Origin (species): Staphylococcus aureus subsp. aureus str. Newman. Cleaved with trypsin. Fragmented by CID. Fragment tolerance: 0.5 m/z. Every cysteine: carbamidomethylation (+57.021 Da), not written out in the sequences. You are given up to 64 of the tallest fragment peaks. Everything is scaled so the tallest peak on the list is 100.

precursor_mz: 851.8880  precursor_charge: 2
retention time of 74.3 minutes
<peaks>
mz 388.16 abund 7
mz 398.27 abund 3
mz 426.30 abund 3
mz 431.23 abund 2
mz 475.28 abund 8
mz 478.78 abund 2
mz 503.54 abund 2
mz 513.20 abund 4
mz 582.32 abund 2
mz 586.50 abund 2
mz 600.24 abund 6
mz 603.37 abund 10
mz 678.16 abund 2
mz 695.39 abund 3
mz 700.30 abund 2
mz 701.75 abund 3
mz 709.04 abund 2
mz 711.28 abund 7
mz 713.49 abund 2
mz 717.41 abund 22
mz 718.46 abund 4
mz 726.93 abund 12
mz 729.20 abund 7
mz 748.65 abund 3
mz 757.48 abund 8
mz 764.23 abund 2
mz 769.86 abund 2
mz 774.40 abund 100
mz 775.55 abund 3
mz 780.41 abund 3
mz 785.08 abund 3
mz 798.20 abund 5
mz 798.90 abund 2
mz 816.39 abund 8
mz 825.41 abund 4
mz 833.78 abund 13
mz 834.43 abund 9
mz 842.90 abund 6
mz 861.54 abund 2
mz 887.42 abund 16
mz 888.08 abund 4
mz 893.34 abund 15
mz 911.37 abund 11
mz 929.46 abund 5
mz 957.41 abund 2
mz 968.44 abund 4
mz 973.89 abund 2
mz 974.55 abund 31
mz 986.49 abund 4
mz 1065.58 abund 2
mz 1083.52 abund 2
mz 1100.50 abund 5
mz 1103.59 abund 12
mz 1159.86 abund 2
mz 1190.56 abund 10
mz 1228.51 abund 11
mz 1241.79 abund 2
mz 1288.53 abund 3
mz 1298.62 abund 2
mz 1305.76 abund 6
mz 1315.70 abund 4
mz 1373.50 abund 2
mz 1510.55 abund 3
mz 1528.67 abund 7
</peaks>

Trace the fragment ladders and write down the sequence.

Neutral mass 1701.761 Da (precursor m/z 851.8880, 2+).

Start at 19.018 (water plus a proton) and follow the y series from the C-terminus:
y ion 388.16: +369.14 = residues left unassigned
y ion 475.28: +87.12 = S
y ion 603.37: +128.09 = K/Q
y ion 717.41: +114.04 = N
y ion 774.40: +56.99 = G
y ion 887.42: +113.02 = L/I
y ion 974.55: +87.13 = S
y ion 1103.59: +129.04 = E
y ion 1190.56: +86.97 = S
y ion 1305.76: +115.20 = D
The whole peptide (MH+) lies 397.01 above the last y ion, matching residues left unassigned

Reading the b ions from the N-terminus, with a proton (1.007) as the start:
b ion 398.27: +397.26 = residues left unassigned
b ion 513.20: +114.93 = D
b ion 600.24: +87.04 = S
b ion 729.20: +128.96 = E
b ion 816.39: +87.19 = S
b ion 929.46: +113.07 = L/I
b ion 986.49: +57.03 = G
b ion 1100.50: +114.01 = N
b ion 1228.51: +128.01 = K/Q
b ion 1315.70: +87.19 = S
b ion 1528.67: +212.97 = a gap that could be G + R, or N + V
Remaining mass between the last b ion and MH+ - H2O: 156.09 = R

The steps fix [gap 397.26]DSESLGN(K/Q)S[gap 212.97]R, where a mass stands for residues that they leave open. Read L as L or I.

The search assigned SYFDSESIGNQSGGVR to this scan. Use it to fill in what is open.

Gap 397.26 -> SYF (397.164)
Gap 212.97 -> GGV (213.111)
The whole peptide comes to 1701.759 Da, against 1701.761 measured.

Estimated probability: 99%
Assignments: 774.40 -> y8 | 974.55 -> y10 | 717.41 -> y7 | 887.42 -> y9 | 726.93 -> y14++ | 1103.59 -> y11 | 1228.51 -> b11 | 911.37 -> b8-H2O | 603.37 -> y6 | 1190.56 -> y12 | 816.39 -> b7 | 475.28 -> y5 | 729.20 -> b6 | 388.16 -> y4 | 711.28 -> b6-H2O | 1528.67 -> b15 | 1305.76 -> y13 | 600.24 -> b5 | 842.90 -> prec-H2O++ | 929.46 -> b8 | 1100.50 -> b10 | 986.49 -> b9 | 513.20 -> b4 | 1315.70 -> b12 | 968.44 -> b9-H2O | 718.46 -> y7 iso1 | 775.55 -> y8 iso1 | 398.27 -> b3 | 1288.53 -> y13-NH3 | 582.32 -> b5-H2O | 700.30 -> y7-NH3 | 1298.62 -> b12-NH3 | 1083.52 -> b10-NH3